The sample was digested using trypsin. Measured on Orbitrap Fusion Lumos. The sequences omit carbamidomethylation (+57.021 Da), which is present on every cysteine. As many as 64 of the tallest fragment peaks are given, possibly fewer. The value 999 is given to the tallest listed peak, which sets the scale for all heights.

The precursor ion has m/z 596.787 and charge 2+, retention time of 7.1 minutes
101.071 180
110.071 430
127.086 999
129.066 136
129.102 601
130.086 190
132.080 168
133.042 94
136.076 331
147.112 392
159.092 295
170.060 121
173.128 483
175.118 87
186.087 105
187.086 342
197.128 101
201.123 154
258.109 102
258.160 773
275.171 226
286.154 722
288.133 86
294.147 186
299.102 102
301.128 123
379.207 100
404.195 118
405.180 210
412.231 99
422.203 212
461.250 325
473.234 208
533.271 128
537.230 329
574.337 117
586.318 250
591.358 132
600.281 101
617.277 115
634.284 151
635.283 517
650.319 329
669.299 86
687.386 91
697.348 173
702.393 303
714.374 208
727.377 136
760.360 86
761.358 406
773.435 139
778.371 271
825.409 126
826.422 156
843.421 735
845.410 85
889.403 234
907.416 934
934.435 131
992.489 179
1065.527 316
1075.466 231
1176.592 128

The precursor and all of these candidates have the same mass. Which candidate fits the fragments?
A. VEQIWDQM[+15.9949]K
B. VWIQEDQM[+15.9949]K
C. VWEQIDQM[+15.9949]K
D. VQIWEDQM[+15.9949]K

Answer: C
Count the b and y ions that match: 4 for A, 6 for B, 8 for C and 4 for D.

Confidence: confident
Fragment ions:
147.112 y1+
294.147 y2+
422.203 y3+
537.230 y4+
650.319 y5+
778.371 y6+
907.416 y7+
286.154 b2+
129.102 y1-H2O+
130.086 y1-NH3+
404.195 y3-H2O+
405.180 y3-NH3+
473.234 y4-CH4SO+
586.318 y5-CH4SO+
714.374 y6-CH4SO+
760.360 y6-H2O+
843.421 y7-CH4SO+
889.403 y7-H2O+
258.160 a2+
101.071 imm Q
159.092 imm W